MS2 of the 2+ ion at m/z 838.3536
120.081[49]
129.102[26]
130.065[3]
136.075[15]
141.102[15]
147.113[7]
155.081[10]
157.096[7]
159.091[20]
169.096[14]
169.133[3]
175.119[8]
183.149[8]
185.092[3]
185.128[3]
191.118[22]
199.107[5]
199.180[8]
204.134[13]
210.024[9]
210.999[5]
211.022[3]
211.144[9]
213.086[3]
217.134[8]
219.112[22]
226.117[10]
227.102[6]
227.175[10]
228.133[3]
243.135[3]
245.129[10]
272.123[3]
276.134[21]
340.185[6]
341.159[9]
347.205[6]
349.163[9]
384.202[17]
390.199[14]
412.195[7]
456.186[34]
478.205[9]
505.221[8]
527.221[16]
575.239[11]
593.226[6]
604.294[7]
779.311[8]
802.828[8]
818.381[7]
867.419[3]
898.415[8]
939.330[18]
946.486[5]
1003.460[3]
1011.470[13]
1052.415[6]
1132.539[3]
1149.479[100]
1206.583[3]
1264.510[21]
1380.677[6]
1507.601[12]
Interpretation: APGWDPLC[Carbamidomethyl]WDEC[Propionamide]R (90%)
Modified residues: carbamidomethylation on C8 and propionamide on C12 | Chemical formula: C73H102N20O22S2 | Precursor error: +0.4 ppm | Precursor neutral mass: 1674.693 Da | Order taken from the database: none
Annotated peaks:
120.081[49] ?
129.102[26] ?
130.065[3] ?
136.075[15] ?
141.102[15] a2
147.113[7] ?
155.081[10] ?
157.096[7] ?
159.091[20] imm W
169.096[14] b2
169.133[3] ?
175.119[8] y1
183.149[8] ?
185.092[3] ?
185.128[3] ?
191.118[22] ?
199.107[5] ?
199.180[8] ?
204.134[13] ?
210.024[9] ?
210.999[5] ?
211.022[3] ?
211.144[9] ?
213.086[3] ?
217.134[8] ?
219.112[22] ?
226.117[10] b3
227.102[6] ?
227.175[10] ?
228.133[3] ?
243.135[3] ?
245.129[10] ?
272.123[3] ?
276.134[21] ?
340.185[6] ?
341.159[9] internal PGW
347.205[6] ?
349.163[9] y2
384.202[17] a4
390.199[14] ?
412.195[7] b4
456.186[34] internal PGWD
478.205[9] y3
505.221[8] ?
527.221[16] b5
575.239[11] y8 2+
593.226[6] y4
604.294[7] ?
779.311[8] y5
802.828[8] y12 2+
818.381[7] ?
867.419[3] ?
898.415[8] ?
939.330[18] y6
946.486[5] ?
1003.460[3] ?
1011.470[13] ?
1052.415[6] y7
1132.539[3] ?
1149.479[100] y8
1206.583[3] ?
1264.510[21] y9
1380.677[6] ?
1507.601[12] y11

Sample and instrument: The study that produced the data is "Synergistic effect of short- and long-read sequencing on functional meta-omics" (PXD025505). Recorded for this sample: organism: human gut metagenome; material: feces; clinical group: healthy; extract: protein fraction from sequential DNA/RNA/protein extraction, in-gel tryptic digest. Digest: trypsin. Instrument: Q Exactive HF.